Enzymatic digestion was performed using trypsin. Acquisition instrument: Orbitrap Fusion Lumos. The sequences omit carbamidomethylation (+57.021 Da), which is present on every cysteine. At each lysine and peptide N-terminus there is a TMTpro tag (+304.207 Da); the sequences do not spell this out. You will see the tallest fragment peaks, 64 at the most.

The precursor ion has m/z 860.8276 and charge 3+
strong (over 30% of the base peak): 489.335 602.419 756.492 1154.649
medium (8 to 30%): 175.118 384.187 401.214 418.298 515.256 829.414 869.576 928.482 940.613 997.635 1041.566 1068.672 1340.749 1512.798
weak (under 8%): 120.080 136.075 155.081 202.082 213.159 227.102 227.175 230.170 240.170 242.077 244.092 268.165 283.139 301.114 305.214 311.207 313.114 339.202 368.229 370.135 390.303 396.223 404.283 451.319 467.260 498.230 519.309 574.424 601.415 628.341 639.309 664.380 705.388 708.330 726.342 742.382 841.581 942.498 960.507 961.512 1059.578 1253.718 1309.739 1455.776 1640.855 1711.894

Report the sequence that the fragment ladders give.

The precursor sits at m/z 860.8276 with charge 3+, so the neutral mass is 2579.461 Da.

y series, C-terminal end first, starting from the mass of water plus a proton (19.018):
y1 175.118: +156.100 = R
y3 401.214: +226.096 = a gap that could be E + P
y4 515.256: +114.042 = N
y5 628.341: +113.085 = L/I
y6 742.382: +114.041 = N
y7 829.414: +87.032 = S
y8 928.482: +99.068 = V
y9 1041.566: +113.084 = L/I
y10 1154.649: +113.083 = L/I
y11 1253.718: +99.069 = V
y12 1340.749: +87.031 = S
y13 1455.776: +115.027 = tentatively D
y14 1512.798: +57.022 = G
y? 1640.855: +128.057 = a gap that could be Q, or A + G
y? 1711.894: +71.039 = A
Beyond the last y ion, up to the whole peptide (MH+): 868.57 = a gap that this step does not resolve

b ions: N-terminus first, starting mass one proton (1.007):
b1 418.298: +417.291 = L/I with the terminal +304.21
b2 489.335: +71.037 = A
b3 602.419: +113.084 = L/I
b5 756.492: +154.073 = a gap that could be G + P
b6 869.576: +113.084 = L/I
b7 940.613: +71.037 = A
b8 997.635: +57.022 = G
b9 1068.672: +71.037 = A

What the steps support is LAL<gap 154.073>LAGAG<gap 115.027>SVLLVSNLN<gap 226.096>R; they leave the rest open. L stands for leucine or isoleucine, which have the same mass.

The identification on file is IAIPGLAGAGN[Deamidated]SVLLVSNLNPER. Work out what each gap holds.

PG weighs 154.074, for the gap of 154.073.
N[Deamidated] weighs 115.027, for the gap of 115.027.
PE weighs 226.095, for the gap of 226.096.
The whole peptide comes to 2579.461 Da, against 2579.461 measured.

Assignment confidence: very high
Annotated peaks: 155.081 = int(PG), 175.118 = y1, 202.082 = int(SN), 213.159 = int(VL), 227.102 = int(PE), 227.175 = int(LL), 244.092 = int(AGN[Deamidated]), 268.165 = int(IPG), 301.114 = int(GAGN[Deamidated]), 305.214 = intact tag, 339.202 = int(AIPG), 384.187 = y3-NH3, 390.303 = a1, 396.223 = int(PGLAG), 401.214 = y3, 418.298 = b1, 467.260 = int(PGLAGA), 489.335 = b2, 498.230 = y4-NH3, 515.256 = y4, 574.424 = a3, 602.419 = b3, 628.341 = y5, 742.382 = y6, 756.492 = b5, 829.414 = y7, 841.581 = a6, 869.576 = b6, 928.482 = y8, 940.613 = b7, 997.635 = b8, 1041.566 = y9, 1068.672 = b9, 1154.649 = y10, 1253.718 = y11, 1309.739 = b12-H2O, 1340.749 = y12, 1455.776 = y13, 1512.798 = y14, 1640.855 = y16, 1711.894 = y17